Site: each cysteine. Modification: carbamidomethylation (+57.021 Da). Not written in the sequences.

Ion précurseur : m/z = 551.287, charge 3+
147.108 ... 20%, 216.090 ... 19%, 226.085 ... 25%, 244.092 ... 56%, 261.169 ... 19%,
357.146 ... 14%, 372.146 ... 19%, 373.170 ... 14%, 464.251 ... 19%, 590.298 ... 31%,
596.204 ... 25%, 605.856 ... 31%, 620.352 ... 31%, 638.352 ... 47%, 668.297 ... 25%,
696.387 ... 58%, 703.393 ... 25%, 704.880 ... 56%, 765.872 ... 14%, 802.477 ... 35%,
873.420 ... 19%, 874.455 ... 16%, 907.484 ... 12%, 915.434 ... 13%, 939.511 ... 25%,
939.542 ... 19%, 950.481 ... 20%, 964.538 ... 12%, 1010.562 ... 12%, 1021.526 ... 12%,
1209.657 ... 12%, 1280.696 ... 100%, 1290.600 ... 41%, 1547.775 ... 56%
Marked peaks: 703.393 y(6), 1010.562 y(9), 1209.657 y(12), 1280.696 y(13), 704.880 y(14)++, 244.092 b(2)
Peptide: NEQAGAAAHVISENIK
Conf.: 90%
Mods: none
Elemental formula: C69H114N22O25
Calculated monoisotopic mass: 1650.8325 Da
Matched intensity: 27%
Bonds covered: 5 of 15
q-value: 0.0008
Observed mass: 1650.839 Da

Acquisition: Descriptive proteome analysis of the venom of the wasp Vespa mandarinia, alongside peptidome and metabolome analyses, to catalogue venom proteins, toxic peptides and bioactive metabolites. This dataset has a single proteomics run and no comparison groups. Digestion was done with trypsin. The mass spectrometer used for acquisition was TripleTOF 5600+.